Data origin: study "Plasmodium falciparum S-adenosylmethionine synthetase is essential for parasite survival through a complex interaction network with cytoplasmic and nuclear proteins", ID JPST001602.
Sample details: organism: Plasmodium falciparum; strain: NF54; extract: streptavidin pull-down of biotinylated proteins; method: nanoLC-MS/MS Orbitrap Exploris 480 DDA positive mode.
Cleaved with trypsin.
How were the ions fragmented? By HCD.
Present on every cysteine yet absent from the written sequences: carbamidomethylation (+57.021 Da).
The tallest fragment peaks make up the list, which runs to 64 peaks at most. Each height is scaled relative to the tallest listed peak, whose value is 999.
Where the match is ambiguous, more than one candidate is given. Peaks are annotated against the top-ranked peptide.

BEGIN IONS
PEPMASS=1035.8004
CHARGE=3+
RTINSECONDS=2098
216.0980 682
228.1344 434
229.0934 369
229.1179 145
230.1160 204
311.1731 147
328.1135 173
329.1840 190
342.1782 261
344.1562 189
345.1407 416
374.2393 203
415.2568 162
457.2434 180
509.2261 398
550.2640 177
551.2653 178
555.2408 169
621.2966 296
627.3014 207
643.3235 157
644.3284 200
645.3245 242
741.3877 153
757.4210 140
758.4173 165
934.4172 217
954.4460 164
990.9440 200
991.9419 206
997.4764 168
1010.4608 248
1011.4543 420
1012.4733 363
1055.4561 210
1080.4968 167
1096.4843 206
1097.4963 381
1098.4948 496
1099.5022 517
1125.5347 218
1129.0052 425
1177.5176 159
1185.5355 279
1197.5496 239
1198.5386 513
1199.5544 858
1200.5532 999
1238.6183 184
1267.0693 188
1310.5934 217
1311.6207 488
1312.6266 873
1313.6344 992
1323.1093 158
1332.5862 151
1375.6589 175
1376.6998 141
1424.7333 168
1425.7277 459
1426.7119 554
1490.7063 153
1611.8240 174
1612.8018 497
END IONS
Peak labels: y19^2 1185.5355, y9 1125.5347, y17^2 1055.4561, y3 374.2393, y20^2 1267.0693, y10 1238.6183, b5-H2O 555.2408, y8 997.4764, y12 1490.7063, b2 229.1179
Ranking: {"EVSQEYLFENMNMDHIQTNMNYNIK": "very likely"}
PTMs: none
Monoisotopic mass: 3104.3678 Da
Cleavages seen: 9 of 24
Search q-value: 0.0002